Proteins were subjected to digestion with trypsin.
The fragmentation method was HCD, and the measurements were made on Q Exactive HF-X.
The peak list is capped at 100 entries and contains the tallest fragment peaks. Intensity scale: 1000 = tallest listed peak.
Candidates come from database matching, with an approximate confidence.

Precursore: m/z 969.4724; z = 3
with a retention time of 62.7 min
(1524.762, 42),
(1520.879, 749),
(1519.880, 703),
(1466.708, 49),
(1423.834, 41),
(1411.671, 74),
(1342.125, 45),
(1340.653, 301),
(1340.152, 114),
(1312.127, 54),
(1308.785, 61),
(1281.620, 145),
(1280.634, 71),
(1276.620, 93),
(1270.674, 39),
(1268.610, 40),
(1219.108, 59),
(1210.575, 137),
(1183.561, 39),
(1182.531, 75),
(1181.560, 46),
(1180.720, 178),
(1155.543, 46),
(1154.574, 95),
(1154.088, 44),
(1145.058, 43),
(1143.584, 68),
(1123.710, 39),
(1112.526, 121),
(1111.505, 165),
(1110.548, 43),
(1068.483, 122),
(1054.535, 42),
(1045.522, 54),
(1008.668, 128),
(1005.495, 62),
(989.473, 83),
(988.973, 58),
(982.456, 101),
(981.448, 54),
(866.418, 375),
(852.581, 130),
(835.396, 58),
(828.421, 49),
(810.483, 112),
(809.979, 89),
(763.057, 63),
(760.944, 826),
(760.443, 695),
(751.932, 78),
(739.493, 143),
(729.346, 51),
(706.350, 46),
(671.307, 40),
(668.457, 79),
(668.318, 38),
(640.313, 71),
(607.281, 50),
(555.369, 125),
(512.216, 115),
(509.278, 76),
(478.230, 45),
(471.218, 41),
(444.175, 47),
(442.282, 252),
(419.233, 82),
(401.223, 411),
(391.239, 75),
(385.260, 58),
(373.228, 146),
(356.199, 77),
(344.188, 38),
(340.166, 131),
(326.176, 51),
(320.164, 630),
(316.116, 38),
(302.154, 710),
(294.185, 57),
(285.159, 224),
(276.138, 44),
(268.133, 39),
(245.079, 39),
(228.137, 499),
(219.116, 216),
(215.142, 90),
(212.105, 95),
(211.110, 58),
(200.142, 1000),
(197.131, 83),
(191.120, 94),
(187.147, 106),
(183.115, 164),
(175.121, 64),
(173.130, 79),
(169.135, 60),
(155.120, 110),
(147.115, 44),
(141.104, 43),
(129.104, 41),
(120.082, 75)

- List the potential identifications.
  NLGADEAQVFEAHLMVLSDPEMSGAFK
Confidence: 0.99
Could also be: -

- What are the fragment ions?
  147.12 (y1 +K), 294.19 (y2 +F), 183.12 (y3(2+) +A), 509.28 (y5 +SG), 866.42 (y8 +PEM), 981.45 (y9 +D), 1068.48 (y10 +S), 1181.56 (y11 +L), 1280.63 (y12 +V), 1411.67 (y13 +M), 1524.76 (y14 +L), 1054.54 (y19(2+)), 1340.15 (y25(2+)), 228.14 (b2 +NL), 285.16 (b3 +G), 356.20 (b4 +A), 671.31 (b7 +DEA), 129.10 (y1-H2O), 1045.52 (y19-H2O(2+)), 211.11 (b2-NH3), 268.13 (b3-NH3), 200.14 (a2), 276.14 (int. GAF), 316.12 (int. ADE), 444.18 (int. DEAQ), 120.08 (F immonium), 1340.65 (y25(2+) M+1)
Likely co-fragmented peptide: TLEEGQAVEFEVETSDR [z=2] - 175.12 (y1), 215.14 (b2), 344.19 (b3), 478.23 (y4), 706.35 (y6), 729.35 (b7), 828.42 (b8), 982.46 (y8), 1111.51 (y9), 1210.58 (y10), 1281.62 (y11)